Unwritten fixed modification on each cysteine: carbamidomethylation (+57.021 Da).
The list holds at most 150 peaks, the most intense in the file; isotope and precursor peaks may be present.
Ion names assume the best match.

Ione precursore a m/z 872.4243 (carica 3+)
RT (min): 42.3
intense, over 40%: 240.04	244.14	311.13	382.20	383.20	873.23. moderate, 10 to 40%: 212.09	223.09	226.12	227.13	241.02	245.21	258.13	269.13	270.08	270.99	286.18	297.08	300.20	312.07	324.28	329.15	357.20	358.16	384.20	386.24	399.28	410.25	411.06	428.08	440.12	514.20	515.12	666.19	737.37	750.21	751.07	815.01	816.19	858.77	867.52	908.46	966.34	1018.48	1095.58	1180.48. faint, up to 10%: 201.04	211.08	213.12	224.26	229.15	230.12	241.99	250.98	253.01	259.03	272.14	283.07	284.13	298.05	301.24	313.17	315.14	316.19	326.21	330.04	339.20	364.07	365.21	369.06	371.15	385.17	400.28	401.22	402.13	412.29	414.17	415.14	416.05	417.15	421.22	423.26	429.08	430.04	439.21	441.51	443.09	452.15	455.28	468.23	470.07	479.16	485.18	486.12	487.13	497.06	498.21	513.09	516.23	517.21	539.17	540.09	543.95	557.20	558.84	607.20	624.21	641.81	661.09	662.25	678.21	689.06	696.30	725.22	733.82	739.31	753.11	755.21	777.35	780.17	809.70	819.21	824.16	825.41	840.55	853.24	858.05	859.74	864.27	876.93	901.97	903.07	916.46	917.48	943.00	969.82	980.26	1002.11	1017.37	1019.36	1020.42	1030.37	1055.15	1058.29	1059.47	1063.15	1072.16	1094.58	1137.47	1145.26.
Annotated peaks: 244.14 is y2, 357.20 is y3, 258.13 is b2, 329.15 is b3, 678.21 is b6, 864.27 is b7, 966.34 is b16(2+), 226.12 is y2-H2O, 240.04 is b2-H2O, 311.13 is b3-H2O, 230.12 is a2
Proposed peptides:
#1 EQAVSYWDHYLSGHEQQTVLPK - very high
PTMs: none; Formula: C118H171N31O37; Calculated monoisotopic mass: 2614.2452 Da; Mass error: +2.2 ppm; Share of listed intensity explained: 21%; Bonds covered: 7 of 21; Species: Bacillus subtilis; Precursor neutral mass: 2614.251 Da; Stretches of unproven order: E1-Q2, V4-Y6, D8-Q16, Q17-V19, P21-K22

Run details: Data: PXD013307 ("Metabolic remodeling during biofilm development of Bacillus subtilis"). Sample from Bacillus subtilis subsp. subtilis NCIB 3610 = ATCC 6051 = DSM 10. Sample details: strain: NCIB 3610; material: pellicle biofilm cells; time: 32 h. Protein cleavage by trypsin. Fragment ions were generated by HCD. Fragment masses are of low resolution, good to about 0.5 m/z.